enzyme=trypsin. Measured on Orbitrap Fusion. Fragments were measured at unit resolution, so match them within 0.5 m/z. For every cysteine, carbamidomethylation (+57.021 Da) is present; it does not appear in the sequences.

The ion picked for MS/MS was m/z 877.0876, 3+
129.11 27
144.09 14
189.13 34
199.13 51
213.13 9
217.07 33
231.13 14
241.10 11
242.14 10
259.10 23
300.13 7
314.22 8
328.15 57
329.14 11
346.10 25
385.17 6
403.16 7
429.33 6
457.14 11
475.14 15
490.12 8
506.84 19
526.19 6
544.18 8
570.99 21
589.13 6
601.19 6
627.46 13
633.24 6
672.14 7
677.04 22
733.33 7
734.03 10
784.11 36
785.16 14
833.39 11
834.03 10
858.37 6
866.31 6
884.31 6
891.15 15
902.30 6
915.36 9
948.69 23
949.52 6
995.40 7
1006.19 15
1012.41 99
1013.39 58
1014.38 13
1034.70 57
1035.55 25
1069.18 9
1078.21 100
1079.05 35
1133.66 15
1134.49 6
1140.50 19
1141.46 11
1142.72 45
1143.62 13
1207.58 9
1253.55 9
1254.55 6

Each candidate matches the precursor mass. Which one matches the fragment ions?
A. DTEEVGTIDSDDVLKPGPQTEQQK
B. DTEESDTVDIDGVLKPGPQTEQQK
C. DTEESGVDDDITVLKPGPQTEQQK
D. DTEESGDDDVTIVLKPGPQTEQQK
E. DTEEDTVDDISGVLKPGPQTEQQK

Answer: D, DTEESGDDDVTIVLKPGPQTEQQK.

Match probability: 0.99
Matched peaks:
y3: 403.16
y5: 633.24
y7: 858.37
y8: 915.36
y9: 1012.41
y9 2+: 506.84
y10: 1140.50
y10 2+: 570.99
y11: 1253.55
y11 2+: 627.46
y12 2+: 677.04
y13 2+: 733.33
y14 2+: 784.11
y15 2+: 833.39
y16 2+: 891.15
y17 2+: 948.69
y18 2+: 1006.19
y19 2+: 1034.70
y20 2+: 1078.21
y21 2+: 1142.72
y22 2+: 1207.58
b2: 217.07
b3: 346.10
b4: 475.14
y1-H2O: 129.11
y3-H2O: 385.17
y9-NH3: 995.40
y20-H2O 2+: 1069.18
y21-H2O 2+: 1133.66
b2-H2O: 199.13
b3-H2O: 328.15
b4-H2O: 457.14
b5-H2O: 544.18
b6-H2O: 601.19
a2: 189.13
y9 isotope: 1013.39
y10 isotope: 1141.46
y11 isotope: 1254.55